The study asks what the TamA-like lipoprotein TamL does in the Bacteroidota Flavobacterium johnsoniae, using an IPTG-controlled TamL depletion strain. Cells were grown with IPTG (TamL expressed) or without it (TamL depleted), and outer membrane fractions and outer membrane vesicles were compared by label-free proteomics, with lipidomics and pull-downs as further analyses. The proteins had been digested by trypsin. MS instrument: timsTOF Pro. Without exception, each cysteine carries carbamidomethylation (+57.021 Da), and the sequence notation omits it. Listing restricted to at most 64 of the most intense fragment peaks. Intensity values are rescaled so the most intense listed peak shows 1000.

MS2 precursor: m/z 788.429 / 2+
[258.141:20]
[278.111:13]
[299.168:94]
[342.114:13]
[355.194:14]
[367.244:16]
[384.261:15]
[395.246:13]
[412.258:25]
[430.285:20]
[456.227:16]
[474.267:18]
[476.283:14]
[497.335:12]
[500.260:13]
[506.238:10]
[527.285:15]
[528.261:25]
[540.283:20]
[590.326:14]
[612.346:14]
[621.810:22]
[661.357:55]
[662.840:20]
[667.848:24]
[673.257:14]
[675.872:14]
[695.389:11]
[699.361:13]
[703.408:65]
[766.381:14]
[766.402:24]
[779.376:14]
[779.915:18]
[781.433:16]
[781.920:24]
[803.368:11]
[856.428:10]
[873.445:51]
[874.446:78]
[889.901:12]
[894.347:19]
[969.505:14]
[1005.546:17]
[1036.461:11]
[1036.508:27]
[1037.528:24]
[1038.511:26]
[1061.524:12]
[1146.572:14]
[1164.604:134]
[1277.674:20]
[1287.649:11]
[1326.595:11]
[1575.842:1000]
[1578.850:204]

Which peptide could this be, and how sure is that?
LNAIKYPDANSTLR, 99%

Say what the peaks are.
b3 (299.168), a4 (384.261), b4 (412.258), y4 (476.283), y5 (590.326), y6 (661.357), b6 (703.408), precursor-NH3²⁺ (779.915), y8-NH3 (856.428), y8 (873.445), b9-NH3 (969.505), y9 (1036.508), y10-H2O (1146.572), y10 (1164.604), y11 (1277.674), precursor (1575.842)

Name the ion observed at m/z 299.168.
The ion observed at m/z 299.168 is b3. It represents the first 3 residues (LNA), charge 1+.

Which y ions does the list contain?
y4, y5, y6, y8, y9, y10 and y11.

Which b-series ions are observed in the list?
b3, b4 and b6.

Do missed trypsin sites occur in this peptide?
The chain stayed uncut after K5, which makes 1.